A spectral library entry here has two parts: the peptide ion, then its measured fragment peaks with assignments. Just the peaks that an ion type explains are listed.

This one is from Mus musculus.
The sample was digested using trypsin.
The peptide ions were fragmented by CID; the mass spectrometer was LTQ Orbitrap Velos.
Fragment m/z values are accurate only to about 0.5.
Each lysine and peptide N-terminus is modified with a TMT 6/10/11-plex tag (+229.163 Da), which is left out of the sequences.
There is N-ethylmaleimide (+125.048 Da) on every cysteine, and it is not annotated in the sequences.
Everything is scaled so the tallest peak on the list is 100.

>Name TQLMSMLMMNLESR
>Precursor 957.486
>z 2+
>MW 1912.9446
Product m/z INTENSITY   assignment
703.3       44          b4
749.4       64          y6
880.4       97          y7
948.5       84          prec-H2O²⁺
1211.5      100         y10
1212.6      50          y10+i
1342.6      91          y11
1455.6      44          y12
1583.7      51          y13
1652.7      55          b12
Reliability: 99%

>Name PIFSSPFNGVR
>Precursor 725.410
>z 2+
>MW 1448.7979
Product m/z INTENSITY   assignment
412.4       30          a2
440.4       43          b2
587.4       44          b3
674.5       39          b4
689.4       49          y6
716.6       100         prec-H2O²⁺
761.5       51          b5
762.4       30          b5+i
776.4       39          y7
863.4       65          y8
1005.4      21          b7
1010.5      92          y9
1123.6      22          y10
1176.6      26          b9
1275.6      29          b10
Reliability: 99%